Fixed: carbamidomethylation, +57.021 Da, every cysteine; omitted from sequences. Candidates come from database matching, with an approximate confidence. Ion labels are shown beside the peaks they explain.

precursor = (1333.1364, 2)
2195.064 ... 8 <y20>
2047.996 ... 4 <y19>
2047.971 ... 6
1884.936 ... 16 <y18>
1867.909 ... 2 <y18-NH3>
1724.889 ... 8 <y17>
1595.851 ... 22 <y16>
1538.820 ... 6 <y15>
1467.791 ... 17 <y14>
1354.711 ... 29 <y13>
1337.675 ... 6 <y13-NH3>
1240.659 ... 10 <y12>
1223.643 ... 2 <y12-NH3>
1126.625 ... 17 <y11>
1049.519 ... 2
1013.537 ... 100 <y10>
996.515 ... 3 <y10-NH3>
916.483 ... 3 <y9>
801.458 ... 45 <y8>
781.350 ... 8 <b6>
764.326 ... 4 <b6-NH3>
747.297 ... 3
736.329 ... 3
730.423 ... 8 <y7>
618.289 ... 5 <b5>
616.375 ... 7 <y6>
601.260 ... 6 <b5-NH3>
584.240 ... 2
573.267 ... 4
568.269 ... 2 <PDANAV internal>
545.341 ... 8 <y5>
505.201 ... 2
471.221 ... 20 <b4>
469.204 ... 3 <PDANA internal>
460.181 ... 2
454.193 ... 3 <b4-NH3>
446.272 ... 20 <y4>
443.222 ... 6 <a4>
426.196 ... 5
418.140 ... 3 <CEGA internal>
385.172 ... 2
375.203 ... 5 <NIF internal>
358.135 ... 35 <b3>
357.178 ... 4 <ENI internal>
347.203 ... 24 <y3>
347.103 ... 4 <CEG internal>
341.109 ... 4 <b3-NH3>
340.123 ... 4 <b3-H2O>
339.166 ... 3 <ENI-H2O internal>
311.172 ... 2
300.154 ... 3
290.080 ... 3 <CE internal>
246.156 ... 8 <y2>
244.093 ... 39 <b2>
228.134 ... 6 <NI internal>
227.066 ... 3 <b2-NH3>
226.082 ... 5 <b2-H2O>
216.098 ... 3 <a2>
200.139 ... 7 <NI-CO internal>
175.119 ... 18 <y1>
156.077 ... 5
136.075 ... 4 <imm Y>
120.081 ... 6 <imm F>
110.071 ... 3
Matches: {"NENIFYCEGALNNLPDANAVVTAR": "very high"}
Modifications: only the fixed ones
Elemental formula: C114H177N33O39S
Theoretical neutral mass: 2664.2602 Da
Mass error: -0.7 ppm
Intensity explained: 93%
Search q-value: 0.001
Order taken from the database: N1-E2

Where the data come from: The study covers Spodoptera frugiperda and Trichoplusia ni. Conditions of this sample: strain: Sf21; material: cells; extract: tryptic peptides, high pH reversed-phase prefractionated; method: MaxQuant Andromeda peak list, HCD FTMS. Digestion enzyme: trypsin. These are deconvoluted peaks, so an ion of higher charge, the precursor included, can appear at its 1+ m/z.